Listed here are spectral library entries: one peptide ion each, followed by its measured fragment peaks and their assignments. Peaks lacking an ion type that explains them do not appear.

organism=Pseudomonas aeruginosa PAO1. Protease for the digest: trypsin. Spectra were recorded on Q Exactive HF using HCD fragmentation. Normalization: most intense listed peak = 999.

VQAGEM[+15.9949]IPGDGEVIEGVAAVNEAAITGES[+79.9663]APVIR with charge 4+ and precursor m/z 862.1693
745.35  999 = b7+,
1009.47  674 = y9+,
908.42  523 = y8+,
484.32  456 = y4+,
911.49  415 = y9-H3PO4+,
1200.52  414 = b12+,
810.45  395 = y8-H3PO4+,
1299.59  372 = b13+,
175.12  300 = y1+,
456.17  275 = internal-PGDGE,
1122.55  232 = y10+,
505.24  214 = y9++,
1193.59  188 = y11+,
555.24  164 = internal-PGDGEV,
485.23  158 = b5+,
555.36  156 = y5+,
722.36  147 = y6+,
632.27  139 = b6+,
228.13  138 = b2+,
753.43  120 = y7-H3PO4+,
1264.63  112 = y12+,
386.17  110 = internal-QAGE,
299.17  109 = b3+,
624.38  100 = y6-H3PO4+,
244.09  99 = internal-NE,
300.15  99 = internal-IEG,
717.36  97 = a7+,
243.13  95 = internal-IE,
315.13  92 = internal-NEA,
288.20  92 = y2+,
727.34  83 = b7-H2O+,
187.07  83 = internal-GE,
1507.71  81 = y14+,
1095.61  78 = y11-H3PO4+,
728.33  78 = b7-NH3+,
1014.45  71 = b10+,
215.14  68 = internal-IT,
681.36  66 = b7-CH4SO+,
1412.67  63 = b14+,
851.40  61 = y7+,
561.78  58 = y10++
P(correct): 0.99